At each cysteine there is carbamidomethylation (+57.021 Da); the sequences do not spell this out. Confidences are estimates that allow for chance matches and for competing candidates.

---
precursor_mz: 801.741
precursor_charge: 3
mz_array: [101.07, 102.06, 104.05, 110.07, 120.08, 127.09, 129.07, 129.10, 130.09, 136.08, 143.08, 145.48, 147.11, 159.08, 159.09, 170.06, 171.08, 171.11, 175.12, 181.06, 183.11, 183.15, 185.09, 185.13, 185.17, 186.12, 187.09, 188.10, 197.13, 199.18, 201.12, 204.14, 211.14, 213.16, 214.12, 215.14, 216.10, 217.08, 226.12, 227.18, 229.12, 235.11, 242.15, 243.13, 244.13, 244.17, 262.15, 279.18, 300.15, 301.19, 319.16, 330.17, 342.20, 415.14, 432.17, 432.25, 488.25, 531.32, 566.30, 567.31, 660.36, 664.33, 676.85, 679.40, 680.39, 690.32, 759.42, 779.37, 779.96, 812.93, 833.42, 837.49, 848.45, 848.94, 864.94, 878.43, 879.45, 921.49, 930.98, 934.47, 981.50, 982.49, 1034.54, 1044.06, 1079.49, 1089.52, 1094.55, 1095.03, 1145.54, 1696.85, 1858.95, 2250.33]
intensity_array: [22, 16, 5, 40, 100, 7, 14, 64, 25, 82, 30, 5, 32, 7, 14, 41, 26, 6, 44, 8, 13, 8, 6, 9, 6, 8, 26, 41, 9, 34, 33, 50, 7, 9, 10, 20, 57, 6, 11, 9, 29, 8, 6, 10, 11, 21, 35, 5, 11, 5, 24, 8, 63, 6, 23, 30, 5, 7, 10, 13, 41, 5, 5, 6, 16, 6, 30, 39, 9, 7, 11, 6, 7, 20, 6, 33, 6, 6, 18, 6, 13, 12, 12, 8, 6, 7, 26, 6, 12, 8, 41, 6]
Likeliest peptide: NTTDIYASLDKFFQVEVLDGK
Match confidence: 0.99
Alternatives: nothing close
PTMs: none
Molecular formula: C109H167N25O36
Monoisotopic mass: 2402.2006 Da
Matched intensity: 53%
Bond coverage: 12 of 20
Source protein: ubiquitinyl hydrolase 1 (Tb09.211.4910, Q38D19)
Position in protein: 306-326
Precursor neutral mass: 2402.201 Da
Peak assignments: {"147.11": "y1", "204.14": "y2", "319.16": "y3", "432.25": "y4", "531.32": "y5", "660.36": "y6", "759.42": "y7", "812.93": "y14++", "848.45": "y15++", "1858.95": "y16", "216.10": "b2", "432.17": "b4", "129.10": "y1-H2O", "130.09": "y1-NH3", "186.12": "y2-H2O", "415.14": "b4-NH3", "690.32": "b6-H2O", "188.10": "a2", "159.08": "int AS", "183.11": "int SL-H2O", "185.17": "int VL-CO", "201.12": "int SL", "213.16": "int VL", "217.08": "int TD", "229.12": "int DI", "235.11": "int YA", "244.13": "int DK", "330.17": "int TDI", "342.20": "int EVL", "101.07": "Imm-Q", "102.06": "Imm-E", "120.08": "Imm-F", "136.08": "Imm-Y"}

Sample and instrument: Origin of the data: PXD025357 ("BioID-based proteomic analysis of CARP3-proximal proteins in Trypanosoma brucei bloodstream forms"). Sample: Trypanosoma brucei. Experimental condition: material: cells; time: bloodstream form. The sample was digested using trypsin. Data acquired on Q Exactive. The peak lists were processed by MaxQuant, which moves fragments of known charge to their 1+ m/z.